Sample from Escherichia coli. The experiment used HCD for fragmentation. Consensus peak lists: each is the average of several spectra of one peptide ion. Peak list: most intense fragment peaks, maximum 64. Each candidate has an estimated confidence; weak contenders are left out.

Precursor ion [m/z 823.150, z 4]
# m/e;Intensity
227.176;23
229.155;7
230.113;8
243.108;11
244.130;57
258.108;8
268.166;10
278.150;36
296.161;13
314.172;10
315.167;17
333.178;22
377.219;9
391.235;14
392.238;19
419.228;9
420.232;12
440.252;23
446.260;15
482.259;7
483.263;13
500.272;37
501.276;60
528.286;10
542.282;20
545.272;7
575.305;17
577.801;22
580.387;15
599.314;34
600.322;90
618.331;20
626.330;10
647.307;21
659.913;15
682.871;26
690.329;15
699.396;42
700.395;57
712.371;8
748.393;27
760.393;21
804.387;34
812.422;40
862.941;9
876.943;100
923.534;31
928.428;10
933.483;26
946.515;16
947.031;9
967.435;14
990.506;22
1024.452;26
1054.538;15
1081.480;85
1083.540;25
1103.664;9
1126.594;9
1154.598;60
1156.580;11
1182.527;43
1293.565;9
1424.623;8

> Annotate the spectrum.
227.176	b2
230.113	internal-QT
243.108	internal-NQ
258.108	internal-QE
315.167	y3-H2O
333.178	y3
446.260	y4
542.282	b9^2
575.305	y5
577.801	b10^2
626.330	b11^2
682.871	b12^2
690.329	y6
712.371	internal-PLMQEI
748.393	b13^2
812.422	b14^2
876.943	b15^2
933.483	b16^2
967.435	y8
990.506	b17^2
1024.452	y9
1054.538	b18^2
1081.480	y10
1126.594	a10
1154.598	b10
1182.527	y11
1293.565	y12-NH3
1424.623	y13

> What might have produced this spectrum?
LLAYVDRDHAPLMQEINQTGGYNDEIEGK
P(correct): 99%
Also possible: none found

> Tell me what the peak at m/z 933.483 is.
mz=933.483; ion=b16^2; description=the first 16 residues (LLAYVDRDHAPLMQEI), charge 2+

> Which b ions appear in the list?
b2, b9, b10, b11, b12, b13, b14, b15, b16, b17 and b18.